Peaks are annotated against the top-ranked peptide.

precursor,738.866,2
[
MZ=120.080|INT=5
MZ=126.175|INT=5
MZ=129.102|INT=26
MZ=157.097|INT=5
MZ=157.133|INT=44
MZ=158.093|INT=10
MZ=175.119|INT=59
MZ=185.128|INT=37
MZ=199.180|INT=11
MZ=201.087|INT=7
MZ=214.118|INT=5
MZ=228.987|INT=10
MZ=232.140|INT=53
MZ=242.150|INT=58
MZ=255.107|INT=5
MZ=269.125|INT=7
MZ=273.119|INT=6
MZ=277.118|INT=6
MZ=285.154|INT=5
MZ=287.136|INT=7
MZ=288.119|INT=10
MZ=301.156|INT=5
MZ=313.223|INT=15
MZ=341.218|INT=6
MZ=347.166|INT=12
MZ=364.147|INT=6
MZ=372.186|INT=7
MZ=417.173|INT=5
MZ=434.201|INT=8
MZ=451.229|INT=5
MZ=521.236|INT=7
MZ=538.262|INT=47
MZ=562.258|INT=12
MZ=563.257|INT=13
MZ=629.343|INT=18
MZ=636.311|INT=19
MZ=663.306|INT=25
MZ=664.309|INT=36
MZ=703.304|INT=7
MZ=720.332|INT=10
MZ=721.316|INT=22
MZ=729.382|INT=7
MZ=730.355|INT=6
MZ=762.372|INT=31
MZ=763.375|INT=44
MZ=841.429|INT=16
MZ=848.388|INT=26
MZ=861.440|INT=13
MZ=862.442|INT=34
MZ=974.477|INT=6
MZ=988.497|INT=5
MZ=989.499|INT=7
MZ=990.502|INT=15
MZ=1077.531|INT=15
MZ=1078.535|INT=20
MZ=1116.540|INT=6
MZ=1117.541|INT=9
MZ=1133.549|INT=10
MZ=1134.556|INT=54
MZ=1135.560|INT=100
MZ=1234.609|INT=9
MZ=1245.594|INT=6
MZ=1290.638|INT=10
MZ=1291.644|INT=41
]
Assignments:
  175.12 y1 +R
  232.14 y2 +G
  636.31 y5 +FQE
  848.39 y7 +PD
  629.34 b5
  841.43 b7 +PD
  988.50 b8 +F
  1116.54 b9 +Q
  1245.59 b10 +E
  158.09 y1-NH3
  199.18 a2
  730.36 precursor-NH3 2+
  120.08 Imm-F
Putative peptide: LIMRDPDFQEGR
Confidence: confident, 99%
Mods: none
Monoisotopic mass: 1475.7191 Da
Intensity explained: 21%
Neutral mass: 1475.717 Da
Another precursor seems to contribute: AIGVGSQVVTSQDGR [z=2] - b2 185.13, b3 242.15, b4 341.22, y3 347.17, y5 562.26, y6 663.31, y7 762.37, y8 861.44, y9 989.50, y11 1133.55

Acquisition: Experimental condition: organism: Metallosphaera javensis; material: whole cells; treatment: none (host monoculture). The protease here was trypsin. These are HCD spectra acquired on Orbitrap Exploris 480.